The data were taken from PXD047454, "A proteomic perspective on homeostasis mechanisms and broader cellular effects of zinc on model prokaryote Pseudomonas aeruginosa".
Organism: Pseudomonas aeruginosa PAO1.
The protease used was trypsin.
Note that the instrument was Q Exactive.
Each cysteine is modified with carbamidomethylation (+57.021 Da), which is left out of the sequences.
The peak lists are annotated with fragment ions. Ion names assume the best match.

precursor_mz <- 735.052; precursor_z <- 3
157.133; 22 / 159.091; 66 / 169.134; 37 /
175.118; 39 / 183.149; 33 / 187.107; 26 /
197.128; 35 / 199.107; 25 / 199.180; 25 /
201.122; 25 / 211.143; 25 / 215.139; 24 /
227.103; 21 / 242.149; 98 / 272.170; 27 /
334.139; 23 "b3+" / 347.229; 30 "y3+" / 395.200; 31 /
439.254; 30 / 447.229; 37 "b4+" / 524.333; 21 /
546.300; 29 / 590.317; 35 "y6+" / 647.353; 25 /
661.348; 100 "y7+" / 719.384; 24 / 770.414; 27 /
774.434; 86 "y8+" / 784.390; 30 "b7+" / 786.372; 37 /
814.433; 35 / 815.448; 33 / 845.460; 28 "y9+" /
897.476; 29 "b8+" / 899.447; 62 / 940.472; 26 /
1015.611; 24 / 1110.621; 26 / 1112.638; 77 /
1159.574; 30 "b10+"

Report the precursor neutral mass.
Neutral mass: 2202.134 Da; formula: (m/z − 1.00728) × 3.

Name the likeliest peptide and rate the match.
* FGELSHILFDQAALAAGDSLK	very strong, 99%

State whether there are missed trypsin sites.
Missed sites: 0.

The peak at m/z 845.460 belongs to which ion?
At m/z 845.460: y9+, corresponding to the last 9 residues (ALAAGDSLK), charge 1+.